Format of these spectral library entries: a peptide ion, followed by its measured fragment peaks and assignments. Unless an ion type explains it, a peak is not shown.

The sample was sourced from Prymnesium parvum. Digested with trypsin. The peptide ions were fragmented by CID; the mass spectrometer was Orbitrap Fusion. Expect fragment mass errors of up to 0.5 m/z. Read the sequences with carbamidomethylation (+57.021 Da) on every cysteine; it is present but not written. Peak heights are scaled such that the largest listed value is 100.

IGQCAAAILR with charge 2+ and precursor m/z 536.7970
#1 960.5/12 (y9+i)
#2 959.5/20 (y9)
#3 899.5/10 (b9+i)
#4 898.5/17 (b9)
#5 786.4/11 (b8+i)
#6 785.4/29 (b8)
#7 775.4/37 (y7+i)
#8 774.5/89 (y7)
#9 672.4/19 (b7)
#10 655.3/8 (b7-NH3)
#11 615.4/19 (y6+i)
#12 614.4/56 (y6)
#13 601.3/21 (b6)
#14 573.4/18 (a6)
#15 544.4/18 (y5+i)
#16 543.4/65 (y5)
#17 530.3/22 (b5)
#18 527.8/100 (p-H2O^2)
#19 513.2/10 (b5-NH3)
#20 473.3/15 (y4+i)
#21 472.4/54 (y4)
#22 459.1/33 (b4)
#23 451.8/58 (y8^2)
#24 402.3/11 (y3+i)
#25 401.3/43 (y3)
#26 299.2/28 (b3)
#27 288.2/67 (y2)
#28 175.2/17 (y1)
Match probability: 0.99

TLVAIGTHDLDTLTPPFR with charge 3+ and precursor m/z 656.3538
#1 1350.7/6 (b13)
#2 1136.6/7 (b11)
#3 877.1/7 (y16^2)
#4 831.6/12 (y7)
#5 818.5/8 (y15-H2O^2)
#6 813.5/6 (y7-H2O)
#7 730.4/6 (y6)
#8 726.4/60 (b14^2)
#9 717.4/16 (b14-H2O^2)
#10 706.4/32 (y12^2)
#11 675.8/24 (b13^2)
#12 666.9/24 (b13-H2O^2)
#13 650.3/12 (p-H2O^3)
#14 647.4/70 (y11-H2O^2)
#15 639.3/7 (b7-H2O+i)
#16 638.3/23 (b7-H2O)
#17 619.3/18 (b12^2)
#18 617.3/100 (y5)
#19 610.3/19 (b12-H2O^2)
#20 588.3/15 (y10^2)
#21 517.2/8 (y4+i)
#22 516.3/88 (y4)
#23 498.4/10 (b5)
#24 419.2/7 (y3)
#25 258.6/8 (y4^2)
#26 215.1/6 (b2)
Match probability: 0.99